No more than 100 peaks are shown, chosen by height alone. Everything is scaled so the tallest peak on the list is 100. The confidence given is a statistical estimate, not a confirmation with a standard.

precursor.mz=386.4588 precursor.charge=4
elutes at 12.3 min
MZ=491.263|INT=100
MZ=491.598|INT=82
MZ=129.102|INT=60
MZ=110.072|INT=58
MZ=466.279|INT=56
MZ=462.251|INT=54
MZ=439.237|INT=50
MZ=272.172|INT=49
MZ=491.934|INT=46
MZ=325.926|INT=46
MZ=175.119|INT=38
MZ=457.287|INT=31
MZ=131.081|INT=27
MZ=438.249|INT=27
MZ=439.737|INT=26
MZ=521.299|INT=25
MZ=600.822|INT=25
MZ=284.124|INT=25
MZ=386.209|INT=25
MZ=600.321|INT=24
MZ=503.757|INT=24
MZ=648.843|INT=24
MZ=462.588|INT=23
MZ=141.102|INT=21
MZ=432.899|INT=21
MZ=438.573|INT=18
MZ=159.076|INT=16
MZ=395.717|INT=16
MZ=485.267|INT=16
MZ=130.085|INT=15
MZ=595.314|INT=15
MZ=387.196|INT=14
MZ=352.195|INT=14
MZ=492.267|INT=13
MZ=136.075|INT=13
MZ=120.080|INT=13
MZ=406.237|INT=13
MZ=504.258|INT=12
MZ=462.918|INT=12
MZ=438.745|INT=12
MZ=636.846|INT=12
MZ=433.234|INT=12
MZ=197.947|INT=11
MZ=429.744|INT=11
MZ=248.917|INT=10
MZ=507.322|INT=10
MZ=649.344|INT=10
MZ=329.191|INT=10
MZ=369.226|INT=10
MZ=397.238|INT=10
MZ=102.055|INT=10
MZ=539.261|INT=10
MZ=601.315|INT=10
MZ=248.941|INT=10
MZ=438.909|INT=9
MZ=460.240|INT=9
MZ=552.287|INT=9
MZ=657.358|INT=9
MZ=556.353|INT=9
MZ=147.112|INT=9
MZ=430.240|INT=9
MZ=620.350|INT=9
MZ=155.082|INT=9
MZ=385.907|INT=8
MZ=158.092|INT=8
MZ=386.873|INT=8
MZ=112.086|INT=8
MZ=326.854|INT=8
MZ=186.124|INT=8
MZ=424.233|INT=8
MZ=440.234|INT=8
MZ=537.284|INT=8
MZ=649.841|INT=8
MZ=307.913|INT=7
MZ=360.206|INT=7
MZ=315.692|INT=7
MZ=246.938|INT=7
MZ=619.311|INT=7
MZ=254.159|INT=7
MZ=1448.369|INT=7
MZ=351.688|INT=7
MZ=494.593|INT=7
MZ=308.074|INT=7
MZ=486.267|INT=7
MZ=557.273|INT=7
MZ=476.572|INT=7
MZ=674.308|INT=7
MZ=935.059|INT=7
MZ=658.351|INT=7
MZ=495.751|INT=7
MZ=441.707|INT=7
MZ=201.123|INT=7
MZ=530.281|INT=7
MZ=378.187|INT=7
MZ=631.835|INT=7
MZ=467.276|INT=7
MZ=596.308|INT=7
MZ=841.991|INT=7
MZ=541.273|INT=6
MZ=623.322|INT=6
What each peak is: 491.26 (y13^3); 491.60 (y13^3+i); 466.28 (y4); 462.25 (y12^3); 272.17 (y2); 491.93 (y13^3+2i); 175.12 (y1); 131.08 (a2); 600.82 (y10-17^2+i); 600.32 (y10-17^2); 648.84 (y11-17^2); 462.59 (y12^3+i); 438.57 (y11^3); 159.08 (b2); 595.31 (y5); 352.20 (y3-17); 492.27 (y13^3+3i); 462.92 (y12^3+2i); 649.34 (y11-17^2+i); 369.23 (y3); 102.06 (immonium E); 438.91 (y11^3+i); 657.36 (y11^2); 158.09 (y1-17); 112.09 (immonium R-17); 649.84 (y11-17^2+2i); 360.21 (b7-17^2); 254.16 (y2-18)
Peptide call: ASAPPRRPDEPPPR
Confidence: 99%
Competing matches: none
Theoretical neutral mass: 1541.8063 Da | Precursor neutral mass: 1541.806 Da | Order not shown by the fragments: P4-D9

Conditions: Recorded for this sample: run type: standard. Fragmentation technique: HCD. No biological sample was used; the peptides were synthesised.